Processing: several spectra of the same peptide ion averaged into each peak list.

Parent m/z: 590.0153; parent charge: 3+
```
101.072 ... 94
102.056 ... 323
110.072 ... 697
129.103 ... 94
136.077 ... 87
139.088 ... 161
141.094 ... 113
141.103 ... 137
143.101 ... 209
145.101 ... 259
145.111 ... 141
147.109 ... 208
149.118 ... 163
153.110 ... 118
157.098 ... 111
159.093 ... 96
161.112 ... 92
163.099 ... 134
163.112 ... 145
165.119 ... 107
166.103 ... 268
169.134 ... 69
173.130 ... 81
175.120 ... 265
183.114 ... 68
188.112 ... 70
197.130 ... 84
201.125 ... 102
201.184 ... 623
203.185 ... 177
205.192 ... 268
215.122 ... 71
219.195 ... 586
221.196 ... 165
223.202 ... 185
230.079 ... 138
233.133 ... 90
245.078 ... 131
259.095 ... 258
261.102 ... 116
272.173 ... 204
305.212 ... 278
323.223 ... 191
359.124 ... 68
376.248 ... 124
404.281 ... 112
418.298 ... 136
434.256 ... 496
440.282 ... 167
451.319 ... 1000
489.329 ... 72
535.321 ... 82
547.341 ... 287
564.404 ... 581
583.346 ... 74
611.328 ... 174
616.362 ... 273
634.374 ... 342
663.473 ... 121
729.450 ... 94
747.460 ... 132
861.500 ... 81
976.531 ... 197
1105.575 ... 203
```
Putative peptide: [iTRAQ8plex]-ELSINDEVIK[iTRAQ8plex]
P(correct): 99%
Lower-ranked matches: none
Share of listed intensity explained: 35% | From protein: Transcriptional regulatory protein PhoP (phoP, P23836) | Species: Escherichia coli | Order not shown by the fragments: none
Annotation:
m/z 451.319: y1
m/z 564.404: y2
m/z 434.256: b1
m/z 634.374: b3
m/z 102.056: imm E
m/z 547.341: b2
m/z 305.212: tag ion
m/z 616.362: b3-H2O
m/z 1105.575: b7
m/z 976.531: b6
m/z 747.460: b4
m/z 663.473: y3
m/z 729.450: b4-H2O
m/z 861.500: b5
m/z 359.124: int(NDE)

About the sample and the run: Sample organism: Escherichia coli. Fragmentation | HCD.